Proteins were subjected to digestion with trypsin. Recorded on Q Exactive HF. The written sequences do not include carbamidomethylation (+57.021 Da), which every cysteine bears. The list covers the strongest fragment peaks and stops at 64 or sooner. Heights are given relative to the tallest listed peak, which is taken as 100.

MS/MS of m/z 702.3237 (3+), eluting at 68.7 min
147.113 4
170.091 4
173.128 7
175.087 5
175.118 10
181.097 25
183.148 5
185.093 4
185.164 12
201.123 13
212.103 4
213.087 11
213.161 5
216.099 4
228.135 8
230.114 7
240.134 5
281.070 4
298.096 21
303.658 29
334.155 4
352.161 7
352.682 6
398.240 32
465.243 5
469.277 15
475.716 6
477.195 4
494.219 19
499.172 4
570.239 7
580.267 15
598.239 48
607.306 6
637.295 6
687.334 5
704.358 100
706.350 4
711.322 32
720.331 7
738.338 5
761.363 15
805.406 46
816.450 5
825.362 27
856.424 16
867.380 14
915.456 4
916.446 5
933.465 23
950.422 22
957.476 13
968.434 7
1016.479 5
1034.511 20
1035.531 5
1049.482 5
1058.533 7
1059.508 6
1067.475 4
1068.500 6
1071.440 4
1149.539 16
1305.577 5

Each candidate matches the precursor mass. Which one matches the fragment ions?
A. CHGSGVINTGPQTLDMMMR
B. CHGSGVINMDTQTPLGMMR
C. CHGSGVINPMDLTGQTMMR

Final answer: B, CHGSGVINMDTQTPLGMMR. b and y ions with a match: 6 for A, 15 for B and 7 for C.

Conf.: fairly confident, 90%
Matched peaks: 704.36 (y6), 598.24 (b6), 805.41 (y7), 711.32 (b7), 825.36 (b8), 933.47 (y8), 298.10 (b2), 1034.51 (y9), 494.22 (y4), 1149.54 (y10), 185.16 (int VI-CO), 175.12 (y1), 228.14 (int IN), 230.11 (int TQ), 352.68 (y6^2), 607.31 (y5), 213.16 (int VI), 916.45 (y8-NH3), 687.33 (y6-NH3), 1071.44 (b10), 915.46 (y8-H2O), 499.17 (b5), 212.10 (int TQ-H2O), 477.20 (y4-NH3)